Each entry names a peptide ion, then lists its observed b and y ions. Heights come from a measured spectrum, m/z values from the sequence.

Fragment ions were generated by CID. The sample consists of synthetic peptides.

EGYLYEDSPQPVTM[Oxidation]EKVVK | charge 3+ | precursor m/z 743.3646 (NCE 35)
<peaks>
• 246.181 / 1 y2
• 345.250 / 1 y3
• 350.135 / 5 b3
• 375.215 / 1 y6²⁺
• 425.739 / 2 y7²⁺
• 463.219 / 3 b4
• 473.345 / 1 y4
• 475.273 / 1 y8²⁺
• 523.799 / 16 y9²⁺
• 587.829 / 1 y10²⁺
• 602.387 / 1 y5
• 626.282 / 3 b5
• 636.355 / 12 y11²⁺
• 679.871 / 13 y12²⁺
• 737.385 / 2 y13²⁺
• 749.423 / 1 y6
• 755.325 / 1 b6
• 801.906 / 89 y14²⁺
• 850.470 / 1 y7
• 870.352 / 1 b7
• 883.438 / 100 y15²⁺
• 939.979 / 22 y16²⁺
• 942.422 / 1 b16²⁺
• 949.539 / 1 y8
• 957.384 / 1 b8
• 1021.511 / 2 y17²⁺
• 1041.490 / 1 b18²⁺
• 1046.591 / 3 y9
• 1050.022 / 1 y18²⁺
• 1054.436 / 1 b9
• 1174.650 / 1 y10
• 1182.495 / 1 b10
• 1271.703 / 1 y11
• 1358.735 / 1 y12
• 1479.664 / 1 b13
</peaks>

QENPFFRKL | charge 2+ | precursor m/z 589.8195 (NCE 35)
<peaks>
• 258.108 / 29 b2
• 260.197 / 10 y2
• 282.187 / 6 y4²⁺
• 372.151 / 19 b3
• 404.247 / 54 y6²⁺
• 416.298 / 31 y3
• 460.225 / 7 b7²⁺
• 461.269 / 74 y7²⁺
• 469.204 / 2 b4
• 524.272 / 59 b8²⁺
• 525.790 / 19 y8²⁺
• 563.366 / 49 y4
• 616.273 / 3 b5
• 710.435 / 13 y5
• 763.341 / 5 b6
• 807.488 / 100 y6
• 919.442 / 8 b7
• 921.531 / 74 y7
• 1047.537 / 2 b8
• 1050.573 / 2 y8
</peaks>

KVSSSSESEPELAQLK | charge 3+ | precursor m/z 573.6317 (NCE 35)
<peaks>
• 228.171 / 1 b2
• 230.150 / 1 y4²⁺
• 245.137 / 1 b5²⁺
• 260.197 / 2 y2
• 286.692 / 1 y5²⁺
• 315.203 / 1 b3
• 351.213 / 1 y6²⁺
• 353.174 / 1 b7²⁺
• 388.255 / 8 y3
• 396.690 / 3 b8²⁺
• 399.740 / 100 y7²⁺
• 402.235 / 2 b4
• 459.293 / 9 y4
• 461.212 / 25 b9²⁺
• 464.261 / 2 y8²⁺
• 489.267 / 2 b5
• 507.777 / 4 y9²⁺
• 509.738 / 3 b10²⁺
• 572.298 / 1 y10²⁺
• 572.377 / 1 y5
• 576.299 / 1 b6
• 615.814 / 1 y11²⁺
• 630.801 / 8 b12²⁺
• 659.330 / 1 y12²⁺
• 666.320 / 8 b13²⁺
• 701.419 / 3 y6
• 702.846 / 2 y13²⁺
• 705.341 / 12 b7
• 730.349 / 6 b14²⁺
• 746.362 / 1 y14²⁺
• 786.891 / 7 b15²⁺
• 792.373 / 4 b8
• 795.896 / 1 y15²⁺
• 798.472 / 65 y7
• 921.416 / 46 b9
• 927.515 / 1 y8
• 1014.547 / 1 y9
• 1147.511 / 1 b11
• 1260.595 / 1 b12
• 1331.633 / 1 b13
</peaks>

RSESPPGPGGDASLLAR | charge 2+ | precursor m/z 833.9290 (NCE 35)
<peaks>
• 244.140 / 1 b2
• 246.156 / 1 y2
• 359.240 / 1 y3
• 373.183 / 14 b3
• 404.701 / 1 b8²⁺
• 430.235 / 2 y9²⁺
• 433.212 / 1 b9²⁺
• 460.215 / 13 b4
• 461.723 / 1 b10²⁺
• 472.324 / 1 y4
• 478.762 / 1 y10²⁺
• 507.272 / 1 y11²⁺
• 519.236 / 1 b11²⁺
• 554.755 / 2 b12²⁺
• 555.799 / 1 y12²⁺
• 557.268 / 2 b5
• 559.356 / 2 y5
• 598.271 / 2 b13²⁺
• 604.325 / 9 y13²⁺
• 630.393 / 100 y6
• 647.841 / 1 y14²⁺
• 654.321 / 1 b6
• 654.813 / 5 b14²⁺
• 711.342 / 11 b7
• 711.355 / 11 b15²⁺
• 712.362 / 2 y15²⁺
• 745.420 / 2 y7
• 746.873 / 4 b16²⁺
• 755.878 / 1 y16²⁺
• 802.442 / 3 y8
• 808.395 / 1 b8
• 859.463 / 1 y9
• 865.416 / 1 b9
• 922.438 / 2 b10
• 956.516 / 6 y10
• 1013.537 / 9 y11
• 1037.465 / 94 b11
• 1108.502 / 3 b12
• 1110.590 / 9 y12
• 1195.534 / 3 b13
• 1207.643 / 21 y13
• 1294.675 / 22 y14
• 1308.618 / 7 b14
• 1421.702 / 5 b15
• 1423.718 / 3 y15
• 1492.739 / 14 b16
• 1510.750 / 6 y16
</peaks>

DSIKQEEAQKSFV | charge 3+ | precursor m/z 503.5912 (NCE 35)
<peaks>
• 203.066 / 7 b2
• 265.155 / 4 y2
• 304.674 / 4 y5²⁺
• 316.150 / 4 b3
• 340.192 / 14 y6²⁺
• 351.177 / 3 b6²⁺
• 352.187 / 2 y3
• 404.714 / 3 y7²⁺
• 415.698 / 24 b7²⁺
• 451.217 / 25 b8²⁺
• 469.235 / 2 y8²⁺
• 480.282 / 15 y4
• 515.246 / 8 b9²⁺
• 572.304 / 2 b5
• 579.293 / 6 b10²⁺
• 597.312 / 37 y10²⁺
• 608.340 / 27 y5
• 622.810 / 11 b11²⁺
• 653.854 / 47 y11²⁺
• 679.377 / 26 y6
• 696.344 / 100 b12²⁺
• 697.370 / 97 y12²⁺
• 701.346 / 5 b6
• 808.420 / 2 y7
• 830.389 / 10 b7
• 901.426 / 2 b8
• 937.463 / 1 y8
• 1029.485 / 3 b9
• 1065.521 / 1 y9
• 1157.580 / 1 b10
</peaks>

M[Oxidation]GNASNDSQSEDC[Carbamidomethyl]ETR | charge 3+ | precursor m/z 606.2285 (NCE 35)
<peaks>
• 319.107 / 9 b3
• 390.144 / 36 b4
• 405.158 / 29 y6²⁺
• 405.209 / 29 y3
• 448.674 / 18 y7²⁺
• 477.176 / 7 b5
• 512.704 / 46 y8²⁺
• 565.240 / 45 y4
• 591.219 / 76 b6
• 680.267 / 27 y5
• 706.246 / 64 b7
• 714.271 / 22 y12²⁺
• 749.789 / 69 y13²⁺
• 793.278 / 19 b8
• 809.309 / 15 y6
• 896.341 / 100 y7
• 921.337 / 58 b9
• 1008.369 / 38 b10
• 1024.400 / 5 y8
• 1226.459 / 10 y10
</peaks>

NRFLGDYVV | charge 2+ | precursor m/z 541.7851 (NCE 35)
<peaks>
• 217.155 / 5 y2
• 266.156 / 1 b4²⁺
• 271.151 / 2 b2
• 352.180 / 1 b6²⁺
• 380.218 / 2 y3
• 418.220 / 4 b3
• 433.711 / 14 b7²⁺
• 483.246 / 100 b8²⁺
• 484.764 / 3 y8²⁺
• 495.245 / 3 y4
• 531.304 / 3 b4
• 552.266 / 1 y5
• 588.325 / 1 b5
• 665.350 / 1 y6
• 703.352 / 4 b6
• 812.419 / 1 y7
• 866.416 / 18 b7
• 965.484 / 12 b8
• 968.520 / 1 y8
</peaks>

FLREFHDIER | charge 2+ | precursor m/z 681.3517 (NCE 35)
<peaks>
• 261.160 / 2 b2
• 304.162 / 1 y2
• 335.169 / 1 y5²⁺
• 347.190 / 1 b5²⁺
• 408.704 / 1 y6²⁺
• 417.246 / 71 y3
• 417.261 / 71 b3
• 473.225 / 10 y7²⁺
• 473.233 / 10 b7²⁺
• 529.775 / 5 b8²⁺
• 532.273 / 10 y4
• 546.303 / 5 b4
• 551.275 / 4 y8²⁺
• 594.296 / 5 b9²⁺
• 607.817 / 3 y9²⁺
• 669.331 / 8 y5
• 693.372 / 2 b5
• 816.400 / 11 y6
• 830.431 / 8 b6
• 945.442 / 100 y7
• 945.458 / 100 b7
• 1058.542 / 5 b8
• 1101.544 / 1 y8
• 1187.584 / 21 b9
• 1214.628 / 1 y9
</peaks>

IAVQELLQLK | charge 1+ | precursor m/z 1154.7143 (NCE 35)
<peaks>
• 388.255 / 10 y3
• 412.255 / 3 b4
• 501.340 / 25 y4
• 541.298 / 33 b5
• 614.424 / 33 y5
• 654.382 / 82 b6
• 743.466 / 18 y6
• 767.466 / 61 b7
• 871.525 / 16 y7
• 895.525 / 100 b8
• 970.593 / 18 y8
• 1008.609 / 63 b9
• 1041.630 / 4 y9
</peaks>